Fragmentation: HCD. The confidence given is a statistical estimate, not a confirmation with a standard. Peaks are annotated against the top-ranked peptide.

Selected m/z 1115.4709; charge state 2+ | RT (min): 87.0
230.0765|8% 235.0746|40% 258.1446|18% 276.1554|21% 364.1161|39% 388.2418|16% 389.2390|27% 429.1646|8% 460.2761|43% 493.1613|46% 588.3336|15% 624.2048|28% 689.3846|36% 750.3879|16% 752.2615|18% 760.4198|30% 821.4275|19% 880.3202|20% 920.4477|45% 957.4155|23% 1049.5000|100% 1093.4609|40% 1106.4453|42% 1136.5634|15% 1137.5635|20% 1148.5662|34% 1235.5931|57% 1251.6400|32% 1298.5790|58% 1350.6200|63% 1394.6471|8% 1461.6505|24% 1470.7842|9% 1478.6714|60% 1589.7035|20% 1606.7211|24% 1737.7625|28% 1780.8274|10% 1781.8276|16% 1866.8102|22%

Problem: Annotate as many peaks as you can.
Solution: 276.16 [y2]; 389.24 [y3]; 460.28 [y4]; 588.33 [y5]; 689.38 [y6]; 760.42 [y7]; 920.45 [y8]; 1049.50 [y9]; 1148.57 [y10]; 1235.59 [y11]; 1350.62 [y12]; 1478.67 [y13]; 1606.72 [y14]; 1737.76 [y15]; 1866.81 [y16]; 235.07 [b2]; 364.12 [b3]; 493.16 [b4]; 624.20 [b5]; 752.26 [b6]; 880.32 [b7]; 258.14 [y2-H2O]; 1461.65 [y13-NH3]; 1589.70 [y14-NH3]; 429.16 [b4-CH4SO]; 1106.45 [precursor-H2O++]

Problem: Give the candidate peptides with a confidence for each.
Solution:
1. M[Oxidation]SEEMQQDSVEC[Carbamidomethyl]ATQALEK, probability 99%

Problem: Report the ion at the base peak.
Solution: m/z 1049.5000 is labelled y9, which refers to the last 9 residues (ECATQALEK), charge 1+.

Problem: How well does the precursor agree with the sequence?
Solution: The calculated m/z is 1115.4691, so the error is +1.7 ppm.